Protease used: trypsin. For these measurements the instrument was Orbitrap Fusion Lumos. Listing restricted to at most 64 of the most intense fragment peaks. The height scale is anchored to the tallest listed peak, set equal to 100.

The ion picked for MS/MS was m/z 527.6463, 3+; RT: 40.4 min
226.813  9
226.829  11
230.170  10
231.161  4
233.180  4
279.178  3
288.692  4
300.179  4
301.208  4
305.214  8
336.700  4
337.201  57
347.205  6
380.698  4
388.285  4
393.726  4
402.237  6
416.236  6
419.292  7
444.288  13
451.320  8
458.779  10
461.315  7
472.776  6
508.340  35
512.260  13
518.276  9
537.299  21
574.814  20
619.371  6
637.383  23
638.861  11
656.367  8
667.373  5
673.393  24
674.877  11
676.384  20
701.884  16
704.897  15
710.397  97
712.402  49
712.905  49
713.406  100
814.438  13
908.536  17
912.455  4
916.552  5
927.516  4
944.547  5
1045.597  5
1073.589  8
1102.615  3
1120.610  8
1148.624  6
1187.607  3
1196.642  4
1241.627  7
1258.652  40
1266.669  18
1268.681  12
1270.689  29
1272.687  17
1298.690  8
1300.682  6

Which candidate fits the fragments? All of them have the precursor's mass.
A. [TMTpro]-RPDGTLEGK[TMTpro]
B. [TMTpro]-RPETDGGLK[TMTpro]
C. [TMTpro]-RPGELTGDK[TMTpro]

Which one? A, [TMTpro]-RPDGTLEGK[TMTpro]. Matched b and y ions: 14 for A, 4 for B and 4 for C.

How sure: very strong
Labelled peaks: 337.20 [b3 2+]; 712.40 [b4-H2O]; 508.34 [y2]; 673.39 [b3]; 637.38 [y3]; 537.30 [b7 2+]; 908.54 [y6]; 814.44 [b5-NH3]; 1120.61 [y8]; 656.37 [b3-NH3]; 451.32 [y1]; 1073.59 [b7]; 305.21 [intact tag]; 461.32 [b1]; 619.37 [y3-H2O]; 472.78 [b6 2+]; 416.24 [b5 2+]; 916.55 [a6]; 1045.60 [a7]; 944.55 [b6]; 927.52 [b6-NH3]; 231.16 [b1 2+]; 1102.62 [y8-H2O]